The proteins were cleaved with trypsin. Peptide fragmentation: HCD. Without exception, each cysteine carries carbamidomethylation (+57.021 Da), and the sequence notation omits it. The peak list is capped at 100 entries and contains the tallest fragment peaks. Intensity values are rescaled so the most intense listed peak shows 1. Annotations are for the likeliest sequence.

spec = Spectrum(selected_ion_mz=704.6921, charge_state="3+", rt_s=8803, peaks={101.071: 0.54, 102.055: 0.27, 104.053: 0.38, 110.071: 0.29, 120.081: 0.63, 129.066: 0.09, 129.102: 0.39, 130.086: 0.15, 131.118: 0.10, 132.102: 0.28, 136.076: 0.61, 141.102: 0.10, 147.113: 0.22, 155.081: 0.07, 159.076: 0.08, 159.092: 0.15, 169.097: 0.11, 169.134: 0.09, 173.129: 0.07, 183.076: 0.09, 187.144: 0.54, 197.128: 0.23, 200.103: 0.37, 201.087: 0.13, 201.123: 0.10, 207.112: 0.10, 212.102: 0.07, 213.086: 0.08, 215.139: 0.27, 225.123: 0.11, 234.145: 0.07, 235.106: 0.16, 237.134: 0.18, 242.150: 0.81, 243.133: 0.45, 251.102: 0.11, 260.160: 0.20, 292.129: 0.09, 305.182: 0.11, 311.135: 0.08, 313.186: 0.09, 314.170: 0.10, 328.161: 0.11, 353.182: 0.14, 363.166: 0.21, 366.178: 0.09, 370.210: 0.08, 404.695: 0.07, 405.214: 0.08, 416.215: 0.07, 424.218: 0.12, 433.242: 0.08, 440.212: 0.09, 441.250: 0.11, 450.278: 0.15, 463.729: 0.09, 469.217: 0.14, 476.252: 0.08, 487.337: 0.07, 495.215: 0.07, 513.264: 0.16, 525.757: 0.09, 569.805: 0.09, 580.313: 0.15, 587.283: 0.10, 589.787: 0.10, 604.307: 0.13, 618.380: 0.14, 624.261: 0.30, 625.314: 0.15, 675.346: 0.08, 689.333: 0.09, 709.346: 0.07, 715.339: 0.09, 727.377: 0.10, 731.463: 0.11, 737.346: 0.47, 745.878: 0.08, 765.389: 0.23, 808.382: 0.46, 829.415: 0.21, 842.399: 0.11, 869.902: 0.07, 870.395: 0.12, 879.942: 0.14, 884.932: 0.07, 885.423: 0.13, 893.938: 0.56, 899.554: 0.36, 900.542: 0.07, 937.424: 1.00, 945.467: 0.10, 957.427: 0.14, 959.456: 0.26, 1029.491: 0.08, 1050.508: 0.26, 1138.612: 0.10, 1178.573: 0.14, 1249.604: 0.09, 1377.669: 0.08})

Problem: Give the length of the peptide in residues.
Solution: 18 amino acid residues.

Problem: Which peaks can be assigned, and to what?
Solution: 132.102 is y1; 260.160 is y2; 237.134 is b2; 366.178 is b3; 495.215 is b4; 624.261 is b5; 737.346 is b6; 808.382 is b7; 404.695 is b7²⁺; 937.424 is b8; 469.217 is b8²⁺; 1050.508 is b9; 525.757 is b9²⁺; 1178.573 is b10; 589.787 is b10²⁺; 1249.604 is b11; 1377.669 is b12; 689.333 is b12²⁺; 745.878 is b13²⁺; 242.150 is y2-H2O; 243.133 is y2-NH3; 313.186 is y3-H2O; 314.170 is y3-NH3; 476.252 is y4-H2O; 709.346 is a6; 328.161 is int(QAQ); 363.166 is int(QYA); 370.210 is int(QIQ); 405.214 is int(IQY); 101.071 is imm Q; 102.055 is imm E; 110.071 is imm H; 136.076 is imm Y

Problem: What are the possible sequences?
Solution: VHEEEIAELQAQIQYAQI, probability 99%

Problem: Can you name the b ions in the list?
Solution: b2, b3, b4, b5, b6, b7, b8, b9, b10, b11, b12 and b13.